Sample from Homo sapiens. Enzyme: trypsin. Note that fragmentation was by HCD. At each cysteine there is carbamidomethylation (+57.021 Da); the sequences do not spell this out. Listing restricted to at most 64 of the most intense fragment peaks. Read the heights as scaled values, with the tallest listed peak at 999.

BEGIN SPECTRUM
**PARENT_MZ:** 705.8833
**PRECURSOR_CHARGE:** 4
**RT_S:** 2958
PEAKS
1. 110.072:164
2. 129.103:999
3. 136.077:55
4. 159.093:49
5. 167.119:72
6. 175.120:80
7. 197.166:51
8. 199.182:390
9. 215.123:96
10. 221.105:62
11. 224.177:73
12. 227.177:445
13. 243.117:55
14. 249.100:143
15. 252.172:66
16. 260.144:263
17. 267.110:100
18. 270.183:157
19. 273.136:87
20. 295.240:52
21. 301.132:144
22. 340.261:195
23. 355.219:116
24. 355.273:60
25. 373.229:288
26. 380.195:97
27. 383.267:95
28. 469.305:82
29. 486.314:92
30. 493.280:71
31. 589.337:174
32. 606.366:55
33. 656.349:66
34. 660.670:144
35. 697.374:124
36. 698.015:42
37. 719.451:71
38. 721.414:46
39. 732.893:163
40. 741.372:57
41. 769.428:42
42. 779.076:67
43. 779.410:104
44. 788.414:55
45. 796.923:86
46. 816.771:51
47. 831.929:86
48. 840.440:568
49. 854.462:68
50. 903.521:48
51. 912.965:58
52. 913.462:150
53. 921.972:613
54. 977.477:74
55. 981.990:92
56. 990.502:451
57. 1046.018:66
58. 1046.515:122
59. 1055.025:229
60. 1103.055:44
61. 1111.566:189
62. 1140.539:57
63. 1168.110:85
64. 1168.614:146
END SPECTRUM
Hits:
#1 MKLIILEHYSQASEWAAKYIRNR (99%)
Modifications: none; Formula: C128H202N36O34S; Calculated monoisotopic mass: 2819.4905 Da; Bond coverage: 14 of 22; Protein: Glucosamine-6-phosphate deaminase 1 (GNPDA1, P46926); Protein positions: 1-23; Order not shown by the fragments: M1-K2, S13-E14, W15-K18, Y19-N22
Peaks accounted for: y1 (175.120) | y5 (721.414) | y9^2 (589.337) | y11^2 (697.374) | y12^2 (732.893) | y13^2 (796.923) | y14^2 (840.440) | y15^2 (921.972) | y16^2 (990.502) | y16^3 (660.670) | y17^2 (1055.025) | y18^2 (1111.566) | y18^3 (741.372) | y19^2 (1168.110) | y19^3 (779.076) | y20^3 (816.771) | y21^3 (854.462) | b2 (260.144) | b3 (373.229) | b4 (486.314) | y7-17 (903.521) | y13-17^2 (788.414) | y14-17^2 (831.929) | y15-18^2 (912.965) | y15-17^2 (913.462) | y16-17^2 (981.990) | y17-18^2 (1046.018) | y17-17^2 (1046.515) | y18-17^2 (1103.055) | b2-17 (243.117) | b3-18 (355.219) | int(LI-28) (199.182) | int(LI) (227.177) | int(EH-18) (249.100) | int(EH) (267.110) | int(HY-28) (273.136) | int(HY) (301.132) | int(LII) (340.261) | int(KLI) (355.273) | int(LEH) (380.195) | int(IILE) (469.305) | int(ILEH) (493.280) | imm H (110.072) | imm Y (136.077) | imm W (159.093) | y19^3+i (779.410) | y19^2+i (1168.614)